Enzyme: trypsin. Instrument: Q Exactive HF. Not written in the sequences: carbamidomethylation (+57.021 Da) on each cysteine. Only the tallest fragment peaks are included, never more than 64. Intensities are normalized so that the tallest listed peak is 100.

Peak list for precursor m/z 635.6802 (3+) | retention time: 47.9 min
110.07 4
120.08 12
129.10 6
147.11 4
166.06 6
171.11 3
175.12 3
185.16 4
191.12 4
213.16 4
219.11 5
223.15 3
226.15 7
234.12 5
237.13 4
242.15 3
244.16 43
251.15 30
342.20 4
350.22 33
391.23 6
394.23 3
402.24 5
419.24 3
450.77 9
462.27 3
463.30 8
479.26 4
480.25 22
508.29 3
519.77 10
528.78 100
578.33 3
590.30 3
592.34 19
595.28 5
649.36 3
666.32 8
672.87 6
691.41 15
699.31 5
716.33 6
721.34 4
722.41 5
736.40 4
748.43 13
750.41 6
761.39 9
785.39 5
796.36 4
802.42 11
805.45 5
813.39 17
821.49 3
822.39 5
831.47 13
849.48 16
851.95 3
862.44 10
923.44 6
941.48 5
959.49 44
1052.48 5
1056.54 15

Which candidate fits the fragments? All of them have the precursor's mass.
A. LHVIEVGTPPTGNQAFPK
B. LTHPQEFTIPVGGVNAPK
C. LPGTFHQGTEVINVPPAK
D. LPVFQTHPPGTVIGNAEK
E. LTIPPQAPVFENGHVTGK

LHVIEVGTPPTGNQAFPK (A).

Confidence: confident
Peak assignments: H immonium = 110.07, F immonium = 120.08, y1-H2O+ = 129.10, y1+ = 147.11, int(VI-CO) = 185.16, int(AF-CO) = 191.12, int(VI) = 213.16, int(AF) = 219.11, a2+ = 223.15, y2-H2O+ = 226.15, int(HV) = 237.13, y2+ = 244.16, b2+ = 251.15, int(VIE) = 342.20, b3+ = 350.22, y3+ = 391.23, y4+ = 462.27, b4+ = 463.30, int(HVIE) = 479.26, y9++ = 480.25, y10-H2O++ = 519.77, y10++ = 528.78, b5+ = 592.34, int(PPTGNQ) = 595.28, b6+ = 691.41, b7+ = 748.43, y7+ = 761.39, a8+ = 821.49, b8-H2O+ = 831.47, b8+ = 849.48, y8+ = 862.44, y9-H2O+ = 941.48, y9+ = 959.49, y10+ = 1056.54